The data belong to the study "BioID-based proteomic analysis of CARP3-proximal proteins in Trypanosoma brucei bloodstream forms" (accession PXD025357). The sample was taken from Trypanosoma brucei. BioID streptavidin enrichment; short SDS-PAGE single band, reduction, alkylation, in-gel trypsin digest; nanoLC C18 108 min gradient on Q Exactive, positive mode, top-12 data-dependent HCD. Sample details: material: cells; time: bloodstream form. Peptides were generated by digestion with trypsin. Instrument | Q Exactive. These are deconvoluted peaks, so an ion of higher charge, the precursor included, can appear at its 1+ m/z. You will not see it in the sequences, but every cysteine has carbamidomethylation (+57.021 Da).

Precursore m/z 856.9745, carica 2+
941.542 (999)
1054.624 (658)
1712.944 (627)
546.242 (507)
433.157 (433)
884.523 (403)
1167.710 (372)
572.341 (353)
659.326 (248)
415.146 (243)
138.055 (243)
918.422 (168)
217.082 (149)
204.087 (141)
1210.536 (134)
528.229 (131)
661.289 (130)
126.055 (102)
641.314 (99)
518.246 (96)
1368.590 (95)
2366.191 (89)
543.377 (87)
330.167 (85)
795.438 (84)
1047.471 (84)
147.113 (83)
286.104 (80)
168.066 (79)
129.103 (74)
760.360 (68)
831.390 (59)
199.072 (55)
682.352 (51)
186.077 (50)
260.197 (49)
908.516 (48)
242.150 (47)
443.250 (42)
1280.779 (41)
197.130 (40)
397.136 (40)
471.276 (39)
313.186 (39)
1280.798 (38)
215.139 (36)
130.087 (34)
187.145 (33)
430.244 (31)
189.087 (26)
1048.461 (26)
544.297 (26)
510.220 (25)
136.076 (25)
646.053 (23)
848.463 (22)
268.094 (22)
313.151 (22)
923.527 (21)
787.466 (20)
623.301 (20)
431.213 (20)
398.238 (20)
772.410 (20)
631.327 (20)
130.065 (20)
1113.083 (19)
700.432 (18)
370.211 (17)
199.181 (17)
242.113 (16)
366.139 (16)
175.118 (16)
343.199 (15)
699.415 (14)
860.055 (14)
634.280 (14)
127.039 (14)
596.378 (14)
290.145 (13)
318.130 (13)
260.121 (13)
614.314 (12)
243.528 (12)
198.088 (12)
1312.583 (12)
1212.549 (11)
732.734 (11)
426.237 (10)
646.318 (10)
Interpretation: DTSEIILGPSKPSQIK [0.99]
Molecular formula: C75H129N19O26
Theoretical neutral mass: 1711.9356 Da
Precursor mass error: -0.7 ppm
Protein match: Flagellum targeting protein kharon1 (Tb10.6k15.1500, Q38A80)
Residues: 79-94
Precursor neutral mass: 1711.934 Da
Fragment annotation: y9 (941.542) | y10 (1054.624) | p (1712.944) | b5 (546.242) | b4 (433.157) | y8 (884.523) | y11 (1167.710) | y5 (572.341) | b6 (659.326) | b4-H2O (415.146) | b2 (217.082) | b5-H2O (528.229) | b6-H2O (641.314) | a5 (518.246) | internal SEI (330.167) | y1 (147.113) | b3-H2O (286.104) | y1-H2O (129.103) | b2-H2O (199.072) | y2 (260.197) | internal QI (242.150) | internal SEII (443.250) | y9^2 (471.276) | internal PSK (313.186) | y12 (1280.798) | y1-NH3 (130.087) | a2 (189.087) | p-NH3^2 (848.463) | internal PSQ (313.151) | y9-H2O (923.527) | y7 (787.466) | internal TSEI (431.213) | b7 (772.410) | a6 (631.327) | y6 (700.432) | internal GPSK (370.211) | internal GPS (242.113) | internal TSE (318.130) | internal PSQI (426.237)